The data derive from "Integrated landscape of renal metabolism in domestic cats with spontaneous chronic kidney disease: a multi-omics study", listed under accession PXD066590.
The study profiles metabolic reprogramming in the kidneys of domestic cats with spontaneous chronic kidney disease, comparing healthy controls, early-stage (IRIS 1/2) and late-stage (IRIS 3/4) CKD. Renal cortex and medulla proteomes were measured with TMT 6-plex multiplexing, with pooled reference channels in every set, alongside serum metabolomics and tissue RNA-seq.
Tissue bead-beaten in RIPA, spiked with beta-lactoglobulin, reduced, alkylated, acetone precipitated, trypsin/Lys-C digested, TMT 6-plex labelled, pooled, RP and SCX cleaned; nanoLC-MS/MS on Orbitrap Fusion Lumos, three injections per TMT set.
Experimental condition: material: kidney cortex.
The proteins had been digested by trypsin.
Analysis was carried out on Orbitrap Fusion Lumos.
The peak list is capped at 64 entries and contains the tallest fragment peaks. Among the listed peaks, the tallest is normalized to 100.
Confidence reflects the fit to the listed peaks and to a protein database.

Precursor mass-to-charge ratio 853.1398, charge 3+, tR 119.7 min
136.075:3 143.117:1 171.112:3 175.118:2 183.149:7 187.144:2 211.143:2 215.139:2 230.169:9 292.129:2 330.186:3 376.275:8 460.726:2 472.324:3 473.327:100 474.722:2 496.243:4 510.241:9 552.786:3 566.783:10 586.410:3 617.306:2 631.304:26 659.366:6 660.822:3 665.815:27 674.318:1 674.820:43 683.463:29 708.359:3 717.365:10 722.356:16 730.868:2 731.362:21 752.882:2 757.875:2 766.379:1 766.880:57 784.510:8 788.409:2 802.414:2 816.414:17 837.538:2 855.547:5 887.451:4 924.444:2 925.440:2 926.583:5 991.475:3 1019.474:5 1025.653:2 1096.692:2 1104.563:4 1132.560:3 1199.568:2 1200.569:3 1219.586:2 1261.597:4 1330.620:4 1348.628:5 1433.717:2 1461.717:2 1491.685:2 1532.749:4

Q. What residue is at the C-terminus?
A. That is lysine (K).

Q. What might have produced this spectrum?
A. [TMT6plex]-RGTDEC[Carbamidomethyl]AIESIAVAATPIPK[TMT6plex] (0.99)

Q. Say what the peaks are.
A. 376.275 is y1; 473.327 is y2; 586.410 is y3; 683.463 is y4; 784.510 is y5; 855.547 is y6; 926.583 is y7; 1025.653 is y8; 1096.692 is y9; 659.366 is b4; 330.186 is b4²⁺; 788.409 is b5; 474.722 is b6²⁺; 1019.474 is b7; 510.241 is b7²⁺; 1132.560 is b8; 566.783 is b8²⁺; 1261.597 is b9; 631.304 is b9²⁺; 1348.628 is b10; 674.820 is b10²⁺; 1461.717 is b11; 731.362 is b11²⁺; 1532.749 is b12; 766.880 is b12²⁺; 816.414 is b13²⁺; 887.451 is b15²⁺; 837.538 is y6-H2O; 1330.620 is b10-H2O; 665.815 is b10-H2O²⁺; 722.356 is b11-H2O²⁺; 757.875 is b12-H2O²⁺; 991.475 is a7; 1104.563 is a8; 1433.717 is a11; 143.117 is int. AV-CO; 171.112 is int. AV; 183.149 is int. PI-CO; 211.143 is int. PI; 230.169 is cleaved tag

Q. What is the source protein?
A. Dipeptidyl peptidase 1 (CTSC, A0ABI7Y3X7), residues 443 to 462.

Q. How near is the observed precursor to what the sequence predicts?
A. m/z (calc) = 853.1402; error = -0.4 ppm.

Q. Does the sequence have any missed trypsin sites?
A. missed=1; after R1.